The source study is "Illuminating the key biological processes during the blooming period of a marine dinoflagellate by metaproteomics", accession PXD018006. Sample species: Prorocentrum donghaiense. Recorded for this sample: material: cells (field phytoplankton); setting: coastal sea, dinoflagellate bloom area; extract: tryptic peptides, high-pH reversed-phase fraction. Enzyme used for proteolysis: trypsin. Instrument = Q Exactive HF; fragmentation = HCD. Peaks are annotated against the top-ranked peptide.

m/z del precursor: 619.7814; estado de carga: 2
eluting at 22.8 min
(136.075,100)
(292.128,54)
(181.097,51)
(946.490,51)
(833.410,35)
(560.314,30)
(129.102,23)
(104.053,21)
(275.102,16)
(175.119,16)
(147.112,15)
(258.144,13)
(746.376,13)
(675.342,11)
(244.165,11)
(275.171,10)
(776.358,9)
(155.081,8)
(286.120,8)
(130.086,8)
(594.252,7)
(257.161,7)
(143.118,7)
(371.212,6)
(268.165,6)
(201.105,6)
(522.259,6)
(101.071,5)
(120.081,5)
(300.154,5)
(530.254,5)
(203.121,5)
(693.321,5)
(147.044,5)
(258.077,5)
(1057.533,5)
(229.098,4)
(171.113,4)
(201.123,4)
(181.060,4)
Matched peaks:
- y1, 147.112
- y2, 275.171
- y5, 594.252
- y6, 693.321
- b2, 229.098
- b3, 286.120
- y1-H2O, 129.102
- y1-NH3, 130.086
- y2-H2O, 257.161
- y2-NH3, 258.144
- y5-CH4SO, 530.254
- y7-CH4SO, 776.358
- a2, 201.105
- immonium Q, 101.071
- immonium M, 104.053
Best match: MPGIM[Oxidation]VGM[Oxidation]DQK - high, 98%
Modified residues: oxidation on M5 and oxidation on M8; Formula: C50H87N13O17S3; Precursor error: -1.8 ppm; Share of listed intensity explained: 24%; Bonds covered: 6 of 10; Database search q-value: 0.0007